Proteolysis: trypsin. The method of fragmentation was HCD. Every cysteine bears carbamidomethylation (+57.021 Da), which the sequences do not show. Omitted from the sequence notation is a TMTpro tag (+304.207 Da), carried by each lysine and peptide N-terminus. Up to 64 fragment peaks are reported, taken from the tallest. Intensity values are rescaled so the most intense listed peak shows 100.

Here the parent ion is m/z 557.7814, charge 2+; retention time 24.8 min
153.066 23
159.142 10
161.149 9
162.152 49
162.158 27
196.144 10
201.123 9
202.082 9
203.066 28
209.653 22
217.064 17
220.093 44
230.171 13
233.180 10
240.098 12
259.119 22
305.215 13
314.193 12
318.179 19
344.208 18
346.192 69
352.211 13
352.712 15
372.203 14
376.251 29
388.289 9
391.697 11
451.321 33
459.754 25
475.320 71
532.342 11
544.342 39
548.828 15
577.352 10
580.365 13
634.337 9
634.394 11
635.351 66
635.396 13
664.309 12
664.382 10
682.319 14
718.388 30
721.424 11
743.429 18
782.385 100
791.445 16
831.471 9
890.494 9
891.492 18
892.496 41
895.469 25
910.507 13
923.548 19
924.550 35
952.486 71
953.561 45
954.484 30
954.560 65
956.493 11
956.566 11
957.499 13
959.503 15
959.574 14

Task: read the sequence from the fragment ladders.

Precursor m/z 557.7814, charge 2+, neutral mass 1113.548 Da.

For the b series, read from the N-terminus and start from a proton (1.007):
b1 376.251: +375.244 = A with the terminal +304.21
b2 475.320: +99.069 = V
b3 635.351: +160.031 = C(+57.02)
b4 782.385: +147.034 = M(+15.99)
b5 895.469: +113.084 = L/I
Step from the final b ion to the whole peptide (MH+ - H2O): 201.08 = a gap that fits N + S (order open)

Partial sequence: AVCM[Oxidation]L[201.08]. I and L are not distinguished.

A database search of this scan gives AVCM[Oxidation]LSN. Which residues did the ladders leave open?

SN accounts for the 201.08 gap (calc. 201.075).
Whole peptide: calculated 1113.548 Da, measured 1113.548.

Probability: 0.98
Peak labels: 202.082 = y2-H2O, 203.066 = y2-NH3, 220.093 = y2, 305.215 = tag ion, 376.251 = b1, 475.320 = b2, 635.351 = b3, 718.388 = b4-CH4SO, 782.385 = b4, 831.471 = b5-CH4SO, 895.469 = b5